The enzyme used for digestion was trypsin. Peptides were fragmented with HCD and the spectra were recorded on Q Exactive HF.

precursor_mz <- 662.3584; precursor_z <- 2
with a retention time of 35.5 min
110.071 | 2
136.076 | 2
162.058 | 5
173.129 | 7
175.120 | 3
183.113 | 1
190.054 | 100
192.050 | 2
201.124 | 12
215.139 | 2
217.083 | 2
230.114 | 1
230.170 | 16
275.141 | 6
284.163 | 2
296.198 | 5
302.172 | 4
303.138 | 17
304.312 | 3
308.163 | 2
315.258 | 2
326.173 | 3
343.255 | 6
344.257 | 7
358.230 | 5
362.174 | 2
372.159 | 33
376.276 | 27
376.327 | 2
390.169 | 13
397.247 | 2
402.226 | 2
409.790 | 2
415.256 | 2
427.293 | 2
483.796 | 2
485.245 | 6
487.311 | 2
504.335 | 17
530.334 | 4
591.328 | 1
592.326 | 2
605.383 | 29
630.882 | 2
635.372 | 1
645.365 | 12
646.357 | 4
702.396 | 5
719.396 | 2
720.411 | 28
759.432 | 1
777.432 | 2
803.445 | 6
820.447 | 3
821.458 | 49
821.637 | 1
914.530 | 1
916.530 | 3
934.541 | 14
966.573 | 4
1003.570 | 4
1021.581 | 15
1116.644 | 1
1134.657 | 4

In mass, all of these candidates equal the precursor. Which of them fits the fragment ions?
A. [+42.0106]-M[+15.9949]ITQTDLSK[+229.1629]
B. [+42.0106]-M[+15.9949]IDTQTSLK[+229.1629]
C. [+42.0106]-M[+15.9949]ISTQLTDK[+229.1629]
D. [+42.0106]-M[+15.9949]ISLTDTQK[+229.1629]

Answer: D
Matched b and y ions by option: 5 for A, 5 for B, 7 for C and 11 for D.

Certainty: secure
Matched peaks: 162.058 = a1, 173.129 = int. IS-CO, 183.113 = int. IS-H2O, 190.054 = b1, 201.124 = int. IS, 215.139 = int. LT, 217.083 = int. TD, 230.114 = int. TQ, 230.170 = intact tag, 275.141 = a2, 284.163 = int. SLT-H2O, 302.172 = int. SLT, 303.138 = b2, 326.173 = b3-CH4SO, 362.174 = a3, 372.159 = b3-H2O, 376.276 = y1, 390.169 = b3, 402.226 = y5-H2O^2+, 415.256 = int. ISLT, 485.245 = b4-H2O, 487.311 = y2-NH3, 504.335 = y2, 605.383 = y3, 702.396 = y4-H2O, 720.411 = y4, 803.445 = y5-H2O, 821.458 = y5, 916.530 = y6-H2O, 934.541 = y6, 1003.570 = y7-H2O, 1021.581 = y7, 1116.644 = y8-H2O, 1134.657 = y8